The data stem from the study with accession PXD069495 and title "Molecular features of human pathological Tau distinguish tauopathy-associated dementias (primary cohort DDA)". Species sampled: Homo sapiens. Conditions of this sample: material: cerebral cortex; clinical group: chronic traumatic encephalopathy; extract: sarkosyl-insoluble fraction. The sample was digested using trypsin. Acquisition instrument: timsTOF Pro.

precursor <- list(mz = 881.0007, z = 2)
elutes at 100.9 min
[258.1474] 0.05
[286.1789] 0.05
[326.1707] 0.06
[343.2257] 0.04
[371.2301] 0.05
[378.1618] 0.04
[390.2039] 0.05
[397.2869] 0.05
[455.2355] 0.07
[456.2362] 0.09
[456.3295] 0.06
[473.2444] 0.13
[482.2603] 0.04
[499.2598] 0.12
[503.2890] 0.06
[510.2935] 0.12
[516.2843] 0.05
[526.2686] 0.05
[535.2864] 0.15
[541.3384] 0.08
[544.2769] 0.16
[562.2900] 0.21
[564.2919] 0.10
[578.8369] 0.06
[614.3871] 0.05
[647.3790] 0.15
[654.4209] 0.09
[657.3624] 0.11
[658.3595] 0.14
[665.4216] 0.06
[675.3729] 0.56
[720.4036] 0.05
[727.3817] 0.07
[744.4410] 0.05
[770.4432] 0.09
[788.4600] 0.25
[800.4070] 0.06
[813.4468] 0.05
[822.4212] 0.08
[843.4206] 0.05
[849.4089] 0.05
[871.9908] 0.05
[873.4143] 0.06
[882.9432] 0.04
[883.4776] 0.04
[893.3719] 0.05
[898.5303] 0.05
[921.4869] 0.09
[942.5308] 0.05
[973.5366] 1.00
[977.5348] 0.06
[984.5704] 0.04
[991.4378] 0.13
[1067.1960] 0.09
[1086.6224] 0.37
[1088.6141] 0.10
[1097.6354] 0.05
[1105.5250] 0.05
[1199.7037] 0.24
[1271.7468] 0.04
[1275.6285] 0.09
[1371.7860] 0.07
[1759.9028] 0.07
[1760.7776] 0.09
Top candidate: EFITALIPEVILC[+71.0371]TK
Posterior probability: 90%
Mass error: +4.2 ppm | Share of listed intensity explained: 54% | Bond coverage: 5 of 14 | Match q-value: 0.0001 | Order taken from the database: E1-I3, T4-A5, P8-I11, L12-K15
Peaks accounted for:
mz,ion
535.2864,y4
973.5366,y8
1086.6224,y9
1199.7037,y10
1371.7860,y12
390.2039,b3
562.2900,b5
675.3729,b6
788.4600,b7
473.2444,b4-H2O
544.2769,b5-H2O
657.3624,b6-H2O
770.4432,b7-H2O
647.3790,a6
871.9908,precursor-H2O^2+
326.1707,int. PEV